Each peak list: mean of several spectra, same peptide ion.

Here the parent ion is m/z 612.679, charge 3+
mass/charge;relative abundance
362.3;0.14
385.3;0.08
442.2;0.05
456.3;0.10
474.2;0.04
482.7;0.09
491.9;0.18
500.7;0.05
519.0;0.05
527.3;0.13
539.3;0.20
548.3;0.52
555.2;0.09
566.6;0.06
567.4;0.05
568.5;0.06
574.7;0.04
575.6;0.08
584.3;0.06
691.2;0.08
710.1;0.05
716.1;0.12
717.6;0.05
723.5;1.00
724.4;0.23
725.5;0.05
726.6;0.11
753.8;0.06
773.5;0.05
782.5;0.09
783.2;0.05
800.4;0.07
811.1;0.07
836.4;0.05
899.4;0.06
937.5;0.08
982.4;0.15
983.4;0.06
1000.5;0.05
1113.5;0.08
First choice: ESGADIQVVTLPVAAIPR, probability 90%
Mods: none; Chemical formula: C81H138N22O26; Calculated monoisotopic mass: 1835.0153 Da; Explained intensity: 74%; Bonds covered: 8 of 17; Order taken from the database: E1-Q7, P12-V13, I16-R18
Peak assignments:
362.3 y7 2+
385.3 y3
442.2 b5-H2O
456.3 y4
491.9 b10-H2O 2+
500.7 b10 2+
519.0 y10 2+
527.3 y5
548.3 b11-H2O 2+
555.2 b6-H2O
568.5 y11 2+
691.2 b14 2+
723.5 y7
724.4 y7 isotope
726.6 b15 2+
800.4 b8
836.4 y8
899.4 b9
937.5 y9
982.4 b10-H2O
983.4 b10-H2O isotope
1000.5 b10
1113.5 b11

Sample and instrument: Organism of origin: Escherichia coli. Peptides were fragmented with CID. The fragment scans are low resolution (about ±0.5 m/z).